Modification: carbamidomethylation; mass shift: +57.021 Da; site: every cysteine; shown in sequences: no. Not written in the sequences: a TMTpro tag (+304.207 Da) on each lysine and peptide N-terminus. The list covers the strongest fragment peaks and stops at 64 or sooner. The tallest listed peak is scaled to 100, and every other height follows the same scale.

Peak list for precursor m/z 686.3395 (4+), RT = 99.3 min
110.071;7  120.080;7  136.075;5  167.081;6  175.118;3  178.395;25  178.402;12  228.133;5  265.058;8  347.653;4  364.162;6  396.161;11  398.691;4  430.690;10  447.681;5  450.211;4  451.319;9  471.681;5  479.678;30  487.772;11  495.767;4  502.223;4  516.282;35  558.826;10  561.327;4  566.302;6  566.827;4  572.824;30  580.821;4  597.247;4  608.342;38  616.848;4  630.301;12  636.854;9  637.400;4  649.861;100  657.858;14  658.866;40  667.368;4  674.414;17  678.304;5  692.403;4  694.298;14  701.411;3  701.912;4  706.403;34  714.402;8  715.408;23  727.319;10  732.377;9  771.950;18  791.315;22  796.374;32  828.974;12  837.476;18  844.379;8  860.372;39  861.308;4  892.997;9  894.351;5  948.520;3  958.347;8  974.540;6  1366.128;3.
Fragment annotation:
110.071  immonium H
136.075  immonium Y
175.118  y1
228.133  internal-LN
265.058  internal-PS[+79.9663]
347.653  y5(2+)
430.690  y7-H3PO4(2+)
447.681  y7-CH4SO(2+)
450.211  y3
479.678  y7(2+)
487.772  b6(2+)
516.282  b7(2+)
561.327  b3
572.824  b8(2+)
597.247  y4
608.342  b9(2+)
630.301  y5-CH4SO
649.861  b10-H2O(2+)
658.866  b10(2+)
674.414  b4
694.298  y5
706.403  b11-H2O(2+)
715.408  b11(2+)
771.950  b12(2+)
828.974  b13(2+)
837.476  b5
860.372  y7-H3PO4
892.997  b14(2+)
894.351  y7-CH4SO
958.347  y7
974.540  b6
Leading candidate: QGAIYHGLATLLNQPS[+79.9663]PM[+15.9949]M[+15.9949]QR
Posterior probability: 99%
Molecular formula: C109[13C]7H190N31[15N]2O37PS2 | Mass error: -2.4 ppm | Matched intensity: 68% | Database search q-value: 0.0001 | Protein's organism: Homo sapiens | Residues the ladder does not order: Q1-A3, P15-S16, M19-Q20

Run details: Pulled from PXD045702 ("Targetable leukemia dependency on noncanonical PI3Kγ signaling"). The sample originates from Homo sapiens. Sample conditions: extract: phosphopeptide enrichment (Fe-NTA). The protease here was trypsin. The fragmentation method was HCD, and the measurements were made on Orbitrap Fusion Lumos.